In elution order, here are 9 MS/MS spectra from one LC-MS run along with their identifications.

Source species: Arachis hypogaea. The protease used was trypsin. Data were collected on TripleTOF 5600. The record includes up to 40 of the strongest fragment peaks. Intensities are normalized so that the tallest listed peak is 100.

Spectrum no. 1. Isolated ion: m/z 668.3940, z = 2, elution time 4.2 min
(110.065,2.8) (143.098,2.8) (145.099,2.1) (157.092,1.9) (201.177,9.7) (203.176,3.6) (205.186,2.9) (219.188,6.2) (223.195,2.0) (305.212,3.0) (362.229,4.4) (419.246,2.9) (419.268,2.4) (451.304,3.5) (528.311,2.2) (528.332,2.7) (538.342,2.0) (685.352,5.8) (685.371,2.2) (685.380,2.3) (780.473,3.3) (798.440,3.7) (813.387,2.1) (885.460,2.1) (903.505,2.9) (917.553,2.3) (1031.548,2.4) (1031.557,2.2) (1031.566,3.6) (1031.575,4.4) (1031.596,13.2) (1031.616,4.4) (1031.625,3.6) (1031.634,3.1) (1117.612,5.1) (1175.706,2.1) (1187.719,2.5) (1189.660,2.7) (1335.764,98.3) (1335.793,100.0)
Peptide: [iTRAQ8plex]-GGHELSK[iTRAQ8plex]
Confidence in the match: 90%
Annotation: 538.342 = y2, 780.473 = y4, 917.553 = y5, 362.229 = b1, 419.246 = b2, 685.352 = b4, 798.440 = b5, 885.460 = b6, 528.311 = a3, 305.212 = intact tag

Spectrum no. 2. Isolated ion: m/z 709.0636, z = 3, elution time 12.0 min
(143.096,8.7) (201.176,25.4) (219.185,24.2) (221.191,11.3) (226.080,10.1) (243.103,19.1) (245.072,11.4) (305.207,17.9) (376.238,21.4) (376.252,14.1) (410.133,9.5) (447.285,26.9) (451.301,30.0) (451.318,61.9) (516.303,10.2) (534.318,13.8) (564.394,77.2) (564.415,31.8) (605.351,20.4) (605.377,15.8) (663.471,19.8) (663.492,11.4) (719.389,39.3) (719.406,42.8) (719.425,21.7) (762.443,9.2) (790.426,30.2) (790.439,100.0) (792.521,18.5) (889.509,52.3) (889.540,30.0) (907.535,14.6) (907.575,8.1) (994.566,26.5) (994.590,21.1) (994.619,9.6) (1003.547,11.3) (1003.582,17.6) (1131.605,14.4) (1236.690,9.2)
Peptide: [iTRAQ8plex]-AASANAVNQSDEVLK[iTRAQ8plex]
Confidence in the match: 99%
Annotation: 451.318 = y1, 564.394 = y2, 663.471 = y3, 792.521 = y4, 907.535 = y5, 994.566 = y6, 1236.690 = y8, 376.252 = b1, 447.285 = b2, 534.318 = b3, 605.351 = b4, 719.406 = b5, 790.439 = b6, 889.509 = b7, 1003.547 = b8, 1131.605 = b9, 889.540 = y5-H2O, 516.303 = b3-H2O, 762.443 = a6

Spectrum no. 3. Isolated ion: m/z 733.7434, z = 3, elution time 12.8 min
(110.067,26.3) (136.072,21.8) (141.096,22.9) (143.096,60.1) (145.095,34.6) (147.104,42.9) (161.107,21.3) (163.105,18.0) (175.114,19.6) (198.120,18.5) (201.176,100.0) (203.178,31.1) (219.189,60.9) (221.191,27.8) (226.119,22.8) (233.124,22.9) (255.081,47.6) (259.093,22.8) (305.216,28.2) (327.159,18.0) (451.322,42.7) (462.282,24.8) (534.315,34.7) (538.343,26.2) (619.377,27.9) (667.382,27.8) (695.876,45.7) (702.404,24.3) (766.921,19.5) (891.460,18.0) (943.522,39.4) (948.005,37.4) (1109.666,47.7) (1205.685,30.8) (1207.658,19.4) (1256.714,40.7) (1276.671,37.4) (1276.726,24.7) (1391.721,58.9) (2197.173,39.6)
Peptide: [iTRAQ8plex]-K[iTRAQ8plex]GEGEFFESEK[iTRAQ8plex]
Confidence in the match: 90%
Annotation: 451.322 = y1, 667.382 = y3, 943.522 = y5, 1276.671 = y8, 1109.666 = b5, 1256.714 = b6, 702.404 = b7^2, 766.921 = b8^2, 305.216 = intact tag

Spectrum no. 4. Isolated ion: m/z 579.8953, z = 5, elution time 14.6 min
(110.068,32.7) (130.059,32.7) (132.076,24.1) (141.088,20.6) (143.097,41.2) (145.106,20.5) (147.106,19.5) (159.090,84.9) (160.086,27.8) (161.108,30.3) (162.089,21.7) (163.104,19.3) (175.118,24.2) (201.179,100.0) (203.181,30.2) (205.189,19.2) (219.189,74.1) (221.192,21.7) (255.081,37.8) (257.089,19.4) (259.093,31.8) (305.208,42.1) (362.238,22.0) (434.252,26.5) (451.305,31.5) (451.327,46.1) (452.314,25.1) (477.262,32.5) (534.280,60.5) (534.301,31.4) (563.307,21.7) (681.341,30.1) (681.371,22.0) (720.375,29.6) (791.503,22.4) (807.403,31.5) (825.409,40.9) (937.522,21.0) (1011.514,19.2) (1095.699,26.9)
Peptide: [iTRAQ8plex]-GDGFSGWSDSDAADQPDK[iTRAQ8plex]K[iTRAQ8plex]
Confidence in the match: 90%
Annotation: 1095.699 = y4, 362.238 = b1, 477.262 = b2, 534.280 = b3, 681.341 = b4, 825.409 = b6, 807.403 = b6-H2O, 159.090 = Imm-W

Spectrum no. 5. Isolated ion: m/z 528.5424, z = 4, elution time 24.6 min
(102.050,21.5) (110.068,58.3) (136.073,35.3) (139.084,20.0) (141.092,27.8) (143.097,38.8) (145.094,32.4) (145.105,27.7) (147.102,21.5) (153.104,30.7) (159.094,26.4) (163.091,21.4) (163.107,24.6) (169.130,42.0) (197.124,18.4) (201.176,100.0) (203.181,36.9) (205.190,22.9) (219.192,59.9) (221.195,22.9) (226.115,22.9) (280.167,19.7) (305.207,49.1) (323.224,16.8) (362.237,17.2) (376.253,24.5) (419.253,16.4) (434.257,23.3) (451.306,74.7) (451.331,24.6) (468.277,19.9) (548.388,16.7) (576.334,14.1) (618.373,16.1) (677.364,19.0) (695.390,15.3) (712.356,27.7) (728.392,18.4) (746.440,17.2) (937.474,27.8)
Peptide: [iTRAQ8plex]-YEDPQPVLGLEDK[iTRAQ8plex]
Confidence in the match: 90%
Annotation: 695.390 = y3, 468.277 = b1, 712.356 = b3, 937.474 = b5, 677.364 = y3-H2O, 136.073 = Imm-Y

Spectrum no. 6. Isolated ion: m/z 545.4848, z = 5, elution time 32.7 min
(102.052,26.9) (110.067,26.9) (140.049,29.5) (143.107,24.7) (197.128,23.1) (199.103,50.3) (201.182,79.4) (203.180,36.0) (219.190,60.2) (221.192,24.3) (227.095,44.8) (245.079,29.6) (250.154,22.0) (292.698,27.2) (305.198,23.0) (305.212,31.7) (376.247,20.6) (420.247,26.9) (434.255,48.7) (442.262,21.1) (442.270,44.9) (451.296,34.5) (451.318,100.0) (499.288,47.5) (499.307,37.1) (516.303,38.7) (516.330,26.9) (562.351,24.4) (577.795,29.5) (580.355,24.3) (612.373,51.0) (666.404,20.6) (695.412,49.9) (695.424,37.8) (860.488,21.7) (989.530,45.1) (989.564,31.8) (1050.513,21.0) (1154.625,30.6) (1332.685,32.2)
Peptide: [iTRAQ8plex]-HGITFELDDELVPEEDEK[iTRAQ8plex]
Confidence in the match: 99%
Annotation: 451.318 = y1, 580.355 = y2, 1050.513 = y6, 442.270 = b1, 499.288 = b2, 250.154 = b2^2, 612.373 = b3, 860.488 = b5, 989.530 = b6, 1332.685 = b9, 562.351 = y2-H2O, 695.412 = b4-H2O, 305.212 = intact tag

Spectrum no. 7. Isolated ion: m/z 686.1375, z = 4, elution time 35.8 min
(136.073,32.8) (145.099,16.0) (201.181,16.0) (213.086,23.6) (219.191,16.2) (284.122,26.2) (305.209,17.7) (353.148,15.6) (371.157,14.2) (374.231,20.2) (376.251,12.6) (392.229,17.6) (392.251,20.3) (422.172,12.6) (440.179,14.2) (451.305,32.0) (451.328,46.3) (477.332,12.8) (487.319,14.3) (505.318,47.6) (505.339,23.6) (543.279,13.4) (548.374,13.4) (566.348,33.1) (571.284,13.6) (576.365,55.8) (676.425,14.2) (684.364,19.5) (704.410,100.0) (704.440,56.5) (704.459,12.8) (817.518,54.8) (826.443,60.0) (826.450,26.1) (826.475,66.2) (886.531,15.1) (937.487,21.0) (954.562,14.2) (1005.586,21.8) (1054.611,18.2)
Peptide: [iTRAQ8plex]-SIAQISTPDASSLLVQPYDK[iTRAQ8plex]
Confidence in the match: 90%
Annotation: 566.348 = y2, 826.450 = y4, 392.251 = b1, 505.339 = b2, 576.365 = b3, 817.518 = b5, 1005.586 = b7, 937.487 = y5-NH3, 487.319 = b2-H2O, 886.531 = b6-H2O, 477.332 = a2, 548.374 = a3, 371.157 = internal-PDAS, 136.073 = Imm-Y

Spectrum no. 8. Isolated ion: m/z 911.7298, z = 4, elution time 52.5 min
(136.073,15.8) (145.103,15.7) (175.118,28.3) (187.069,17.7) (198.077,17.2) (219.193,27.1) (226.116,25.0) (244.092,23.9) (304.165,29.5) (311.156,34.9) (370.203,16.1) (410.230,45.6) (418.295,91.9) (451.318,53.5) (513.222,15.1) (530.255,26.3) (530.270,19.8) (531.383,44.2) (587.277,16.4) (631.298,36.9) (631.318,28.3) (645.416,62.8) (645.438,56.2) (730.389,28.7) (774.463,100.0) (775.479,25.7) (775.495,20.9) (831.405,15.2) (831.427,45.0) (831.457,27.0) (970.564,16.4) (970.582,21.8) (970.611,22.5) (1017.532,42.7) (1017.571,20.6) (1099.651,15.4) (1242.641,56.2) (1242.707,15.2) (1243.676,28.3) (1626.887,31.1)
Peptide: [iTRAQ8plex]-LINEPVEGGEGNLFGQLAAGMPQSVTVTPEER
Confidence in the match: 90%
Annotation: 175.118 = y1, 304.165 = y2, 530.255 = y4, 631.298 = y5, 831.427 = y7, 1017.532 = y9, 1242.641 = y11, 418.295 = b1, 531.383 = b2, 645.416 = b3, 774.463 = b4, 970.582 = b6, 1099.651 = b7, 1626.887 = b13, 513.222 = y4-NH3, 244.092 = internal-NE

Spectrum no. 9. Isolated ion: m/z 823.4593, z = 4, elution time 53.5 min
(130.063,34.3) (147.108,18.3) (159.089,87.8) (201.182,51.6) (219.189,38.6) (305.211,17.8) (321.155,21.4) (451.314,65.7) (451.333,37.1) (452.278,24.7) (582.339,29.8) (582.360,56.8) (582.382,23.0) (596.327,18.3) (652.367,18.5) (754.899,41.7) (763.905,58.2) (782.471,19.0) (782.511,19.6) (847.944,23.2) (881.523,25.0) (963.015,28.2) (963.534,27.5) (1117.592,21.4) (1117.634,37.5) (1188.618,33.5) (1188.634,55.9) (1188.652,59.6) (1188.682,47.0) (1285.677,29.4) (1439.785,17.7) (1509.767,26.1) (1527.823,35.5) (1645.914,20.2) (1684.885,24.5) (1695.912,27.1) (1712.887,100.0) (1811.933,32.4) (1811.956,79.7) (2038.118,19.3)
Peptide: [iTRAQ8plex]-DRMPIAEAPPGSWVLIEGVDASIMK[iTRAQ8plex]
Confidence in the match: 99%
Annotation: 451.314 = y1, 582.360 = y2, 782.471 = y4, 1117.592 = b7, 1188.634 = b8, 1285.677 = b9, 1439.785 = b11, 763.905 = b12^2, 1712.887 = b13, 1811.933 = b14, 963.015 = b15^2, 2038.118 = b16, 1509.767 = b12-NH3, 754.899 = b12-H2O^2, 847.944 = b13-H2O^2, 1684.885 = a13, 305.211 = intact tag